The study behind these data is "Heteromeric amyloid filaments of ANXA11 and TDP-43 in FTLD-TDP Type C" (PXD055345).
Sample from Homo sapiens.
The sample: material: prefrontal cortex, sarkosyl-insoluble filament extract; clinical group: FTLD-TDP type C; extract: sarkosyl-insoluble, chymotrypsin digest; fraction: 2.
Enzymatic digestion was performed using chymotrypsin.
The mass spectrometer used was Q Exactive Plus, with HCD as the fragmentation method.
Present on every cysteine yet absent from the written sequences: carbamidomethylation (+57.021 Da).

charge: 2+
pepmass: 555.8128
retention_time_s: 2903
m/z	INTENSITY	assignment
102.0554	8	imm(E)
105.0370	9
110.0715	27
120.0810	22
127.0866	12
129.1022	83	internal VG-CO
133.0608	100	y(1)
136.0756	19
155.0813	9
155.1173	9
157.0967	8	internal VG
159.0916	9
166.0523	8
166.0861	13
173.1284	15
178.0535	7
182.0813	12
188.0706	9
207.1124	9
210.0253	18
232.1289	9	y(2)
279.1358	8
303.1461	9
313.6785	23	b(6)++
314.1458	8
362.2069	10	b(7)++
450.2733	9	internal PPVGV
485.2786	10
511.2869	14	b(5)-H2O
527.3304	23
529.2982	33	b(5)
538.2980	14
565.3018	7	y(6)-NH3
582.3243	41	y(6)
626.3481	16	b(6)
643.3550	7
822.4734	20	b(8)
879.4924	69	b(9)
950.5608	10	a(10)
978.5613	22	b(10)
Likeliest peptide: KGETLPPVGVN
Match probability: 0.99
Modifications: none; Elemental formula: C49H83N13O16; Precursor mass error: +2.7 ppm; Bonds covered: 6 of 10; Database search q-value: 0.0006; Observed mass: 1109.611 Da; Specificity: one end was not made by the enzyme; Order taken from the database: K1-L5